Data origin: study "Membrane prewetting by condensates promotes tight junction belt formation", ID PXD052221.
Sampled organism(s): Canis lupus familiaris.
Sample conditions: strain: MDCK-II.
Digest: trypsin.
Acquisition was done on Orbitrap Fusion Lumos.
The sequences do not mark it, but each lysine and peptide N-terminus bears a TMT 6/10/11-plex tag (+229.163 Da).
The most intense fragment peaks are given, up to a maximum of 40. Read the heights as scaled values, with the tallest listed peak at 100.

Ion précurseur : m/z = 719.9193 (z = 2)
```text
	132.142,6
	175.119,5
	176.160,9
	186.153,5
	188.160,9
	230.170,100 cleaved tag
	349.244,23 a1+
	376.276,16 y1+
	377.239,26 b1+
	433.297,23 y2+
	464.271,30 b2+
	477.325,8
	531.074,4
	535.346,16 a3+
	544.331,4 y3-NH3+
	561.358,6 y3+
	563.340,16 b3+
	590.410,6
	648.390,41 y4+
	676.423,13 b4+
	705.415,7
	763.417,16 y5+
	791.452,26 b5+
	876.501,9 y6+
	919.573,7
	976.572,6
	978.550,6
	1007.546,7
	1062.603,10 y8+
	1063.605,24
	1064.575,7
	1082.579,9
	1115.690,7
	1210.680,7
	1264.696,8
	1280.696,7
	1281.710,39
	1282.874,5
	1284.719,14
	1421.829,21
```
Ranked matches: {"FSVLDSQGK": "99%"}
Calculated mass: 1437.8233 Da
Error: +0.5 ppm
Share of listed intensity explained: 62%
Bonds covered: 8 of 8
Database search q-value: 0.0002
Order taken from the database: none